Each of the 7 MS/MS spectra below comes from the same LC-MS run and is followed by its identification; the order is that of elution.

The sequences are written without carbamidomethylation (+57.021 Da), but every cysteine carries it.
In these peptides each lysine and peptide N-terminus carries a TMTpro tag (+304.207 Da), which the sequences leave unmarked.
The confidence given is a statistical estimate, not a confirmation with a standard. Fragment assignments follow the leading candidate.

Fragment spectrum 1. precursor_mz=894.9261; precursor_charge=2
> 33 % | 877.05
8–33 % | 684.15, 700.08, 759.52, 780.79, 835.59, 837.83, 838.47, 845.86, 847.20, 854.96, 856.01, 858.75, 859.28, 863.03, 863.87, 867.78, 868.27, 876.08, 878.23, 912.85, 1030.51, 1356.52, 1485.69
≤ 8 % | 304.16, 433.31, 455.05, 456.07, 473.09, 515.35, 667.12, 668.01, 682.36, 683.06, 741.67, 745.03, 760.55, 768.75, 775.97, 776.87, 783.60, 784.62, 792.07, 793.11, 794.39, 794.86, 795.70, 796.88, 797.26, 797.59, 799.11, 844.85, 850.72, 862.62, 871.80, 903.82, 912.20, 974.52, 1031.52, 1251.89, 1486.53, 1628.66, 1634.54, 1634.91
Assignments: 304.16 (y2), 1030.51 (y11), 1356.52 (y15), 433.31 (b2), 759.52 (b6), 974.52 (b9), 1485.69 (b15), 797.26 (y8-H2O), 760.55 (b6 13C), 1031.52 (y11 13C), 1486.53 (b15 13C)
Assignment: GAPGGDGGTPGANGDER (confidence 90%)
Mods: only the fixed ones; Explained intensity: 18%; Source protein: non-specific serine/threonine protein kinase (KY5_2389c, A0A291Q7F2)

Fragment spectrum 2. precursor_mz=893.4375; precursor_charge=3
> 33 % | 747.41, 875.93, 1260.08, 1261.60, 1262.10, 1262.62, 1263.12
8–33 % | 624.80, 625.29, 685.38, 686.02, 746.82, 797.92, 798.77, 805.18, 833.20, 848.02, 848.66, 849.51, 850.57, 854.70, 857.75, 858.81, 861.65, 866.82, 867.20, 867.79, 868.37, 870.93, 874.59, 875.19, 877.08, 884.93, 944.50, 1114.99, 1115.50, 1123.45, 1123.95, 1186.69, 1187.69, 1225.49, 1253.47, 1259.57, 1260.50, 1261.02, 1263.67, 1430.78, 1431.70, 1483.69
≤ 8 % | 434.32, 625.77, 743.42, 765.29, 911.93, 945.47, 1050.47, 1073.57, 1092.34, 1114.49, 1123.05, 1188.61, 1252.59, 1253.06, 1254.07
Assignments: 743.42 (y3), 857.75 (y5), 944.50 (y6), 1073.57 (y7), 1186.69 (y8), 1430.78 (y10), 1123.45 (y19++), 434.32 (b1), 624.80 (b10++), 746.82 (b12++), 868.37 (b14++), 1050.47 (b18++), 858.81 (y5 13C), 945.47 (y6 13C), 1431.70 (y10 13C)
Assignment: EASGAGERADEDLESGGYEK (confidence 90%)
Mods: only the fixed ones; Explained intensity: 17%; Source protein: Putative 6-phospho-beta-glucosidase (KY5_7006, A0A291QKL9)

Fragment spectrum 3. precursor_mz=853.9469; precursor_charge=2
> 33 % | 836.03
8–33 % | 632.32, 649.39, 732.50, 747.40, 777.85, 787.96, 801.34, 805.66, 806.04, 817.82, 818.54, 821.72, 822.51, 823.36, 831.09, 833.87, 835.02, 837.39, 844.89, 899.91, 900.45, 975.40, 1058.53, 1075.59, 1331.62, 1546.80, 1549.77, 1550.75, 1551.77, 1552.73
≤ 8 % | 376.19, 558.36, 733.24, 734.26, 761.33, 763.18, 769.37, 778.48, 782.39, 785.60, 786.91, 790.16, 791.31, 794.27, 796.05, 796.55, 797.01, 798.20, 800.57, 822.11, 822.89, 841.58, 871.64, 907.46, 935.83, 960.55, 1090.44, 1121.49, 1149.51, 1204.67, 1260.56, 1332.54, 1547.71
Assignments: 558.36 (y5), 800.57 (y7), 1058.53 (y9), 1260.56 (y11), 1331.62 (y12), 376.19 (b1), 649.39 (b4), 778.48 (b5), 907.46 (b6), 1149.51 (b8), 782.39 (y7-H2O), 1121.49 (a8), 844.89 (prec-H2O++), 1332.54 (y12 13C)
Assignment: AASDEELEANVVR (confidence 90%)
Mods: only the fixed ones; Explained intensity: 18%; Source protein: Imidazolonepropionase (hutI, A0A291Q9W4)

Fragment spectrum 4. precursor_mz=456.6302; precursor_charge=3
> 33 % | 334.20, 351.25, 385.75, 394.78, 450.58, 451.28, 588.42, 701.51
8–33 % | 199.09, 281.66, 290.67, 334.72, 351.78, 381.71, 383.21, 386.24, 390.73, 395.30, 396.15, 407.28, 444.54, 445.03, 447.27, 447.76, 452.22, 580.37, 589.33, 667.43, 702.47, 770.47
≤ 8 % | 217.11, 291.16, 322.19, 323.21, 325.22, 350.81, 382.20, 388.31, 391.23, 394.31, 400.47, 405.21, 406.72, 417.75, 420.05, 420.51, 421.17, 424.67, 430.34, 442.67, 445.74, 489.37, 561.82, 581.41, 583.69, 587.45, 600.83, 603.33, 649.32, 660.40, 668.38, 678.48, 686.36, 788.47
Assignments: 451.28 (y1), 580.37 (y2), 290.67 (y2++), 667.43 (y3), 334.20 (y3++), 390.73 (y4++), 489.37 (b2), 588.42 (b3), 701.51 (b4), 351.25 (b4++), 788.47 (b5), 394.78 (b5++), 381.71 (y4-H2O++), 385.75 (b5-H2O++), 452.22 (y1 13C), 581.41 (y2 13C), 589.33 (b3 13C), 668.38 (y3 13C), 702.47 (b4 13C)
Assignment: ALVLSEK (confidence 99%)
Mods: only the fixed ones; Explained intensity: 60%

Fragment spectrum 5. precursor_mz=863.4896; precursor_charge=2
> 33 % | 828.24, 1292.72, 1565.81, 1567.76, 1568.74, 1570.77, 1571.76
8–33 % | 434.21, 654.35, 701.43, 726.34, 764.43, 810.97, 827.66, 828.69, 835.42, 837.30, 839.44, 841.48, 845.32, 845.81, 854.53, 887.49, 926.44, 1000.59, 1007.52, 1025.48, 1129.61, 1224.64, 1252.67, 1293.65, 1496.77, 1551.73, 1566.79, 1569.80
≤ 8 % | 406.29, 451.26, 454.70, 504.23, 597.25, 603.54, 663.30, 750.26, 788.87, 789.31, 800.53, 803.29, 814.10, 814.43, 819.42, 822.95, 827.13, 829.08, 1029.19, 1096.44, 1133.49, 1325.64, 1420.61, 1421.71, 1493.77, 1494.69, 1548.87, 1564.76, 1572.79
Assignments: 701.43 (y6), 800.53 (y7), 887.49 (y8), 1000.59 (y9), 1129.61 (y10), 1292.72 (y11), 434.21 (b1), 597.25 (b2), 726.34 (b3), 839.44 (b4), 926.44 (b5), 1025.48 (b6), 1096.44 (b7), 1224.64 (b8), 1325.64 (b9), 1551.73 (b11), 1007.52 (b6-H2O), 1420.61 (b10-H2O), 406.29 (a1), 854.53 (prec-H2O++), 1293.65 (y11 13C)
Assignment: EYELSVAQTILR (confidence 99%)
Mods: only the fixed ones; Explained intensity: 32%; Source protein: cAMP-binding proteins-catabolite gene activator and regulatory subunit of cAMP-dependent protein kinase (KY5_0683, A0A291Q1T7)

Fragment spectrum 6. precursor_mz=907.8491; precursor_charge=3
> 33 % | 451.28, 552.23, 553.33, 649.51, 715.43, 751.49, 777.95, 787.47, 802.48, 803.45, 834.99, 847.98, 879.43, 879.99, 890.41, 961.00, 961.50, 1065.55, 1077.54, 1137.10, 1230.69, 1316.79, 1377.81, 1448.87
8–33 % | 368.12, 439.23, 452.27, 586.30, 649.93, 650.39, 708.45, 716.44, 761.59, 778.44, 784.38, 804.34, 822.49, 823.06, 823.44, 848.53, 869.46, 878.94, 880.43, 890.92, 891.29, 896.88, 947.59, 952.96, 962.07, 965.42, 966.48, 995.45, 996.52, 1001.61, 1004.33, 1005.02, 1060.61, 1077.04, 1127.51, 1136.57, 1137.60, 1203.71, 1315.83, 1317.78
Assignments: 451.28 (y1), 552.23 (y2), 715.43 (y3), 802.48 (y4), 965.42 (y5), 896.88 (y13++), 1315.83 (b11), 822.49 (b14++), 879.43 (b15++), 961.00 (b16++), 1004.33 (b17++), 1136.57 (b19++), 784.38 (y4-H2O), 947.59 (y5-H2O), 1060.61 (y6-H2O), 649.51 (b11-H2O++), 452.27 (y1 13C), 553.33 (y2 13C)
Assignment: VIGLAGNATTIVNDLYSYTK (confidence 90%)
Mods: only the fixed ones; Explained intensity: 29%; Source protein: Terpene synthase (KY5_0684, A0A291Q279)

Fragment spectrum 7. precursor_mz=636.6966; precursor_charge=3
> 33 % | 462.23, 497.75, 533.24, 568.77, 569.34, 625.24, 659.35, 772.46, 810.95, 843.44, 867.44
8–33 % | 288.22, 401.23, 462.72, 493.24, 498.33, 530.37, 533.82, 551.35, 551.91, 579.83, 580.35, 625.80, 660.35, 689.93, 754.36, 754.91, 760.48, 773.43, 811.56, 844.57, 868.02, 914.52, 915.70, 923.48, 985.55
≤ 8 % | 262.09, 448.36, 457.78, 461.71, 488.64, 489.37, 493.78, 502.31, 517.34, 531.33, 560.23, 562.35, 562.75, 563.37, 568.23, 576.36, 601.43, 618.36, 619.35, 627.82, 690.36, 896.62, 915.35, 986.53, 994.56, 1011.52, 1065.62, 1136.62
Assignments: 288.22 (y2), 401.23 (y3), 530.37 (y4), 659.35 (y5), 772.46 (y6), 843.44 (y7), 914.52 (y8), 457.78 (y8++), 985.55 (y9), 493.24 (y9++), 517.34 (b2), 760.48 (b4), 923.48 (b5), 462.23 (b5++), 994.56 (b6), 497.75 (b6++), 1065.62 (b7), 533.24 (b7++), 1136.62 (b8), 568.77 (b8++), 625.24 (b9++), 689.93 (b10++), 810.95 (b12++), 867.44 (b13++), 489.37 (a2), 618.36 (a3), 754.36 (b11++ or y6-H2O), 531.33 (y4 13C), 660.35 (y5 13C), 773.43 (y6 13C), 844.57 (y7 13C), 915.35 (y8 13C), 986.53 (y9 13C)
Assignment: LVENYAAALEEILR (confidence 99%)
Mods: only the fixed ones; Explained intensity: 71%; Source protein: Large ribosomal subunit protein uL1 (rplA, A0A291QDL4)

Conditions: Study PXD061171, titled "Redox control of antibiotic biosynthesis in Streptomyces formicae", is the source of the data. Source species: Streptomyces formicae. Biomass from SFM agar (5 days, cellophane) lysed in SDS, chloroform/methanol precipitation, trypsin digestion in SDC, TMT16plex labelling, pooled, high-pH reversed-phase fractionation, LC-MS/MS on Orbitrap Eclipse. Recorded for this sample: material: whole-cell biomass; medium: SFM agar; time: 5 days growth. The enzyme used for digestion was trypsin. Instrument and fragmentation method: Orbitrap Eclipse, CID. Fragments were measured at unit resolution, so match them within 0.5 m/z.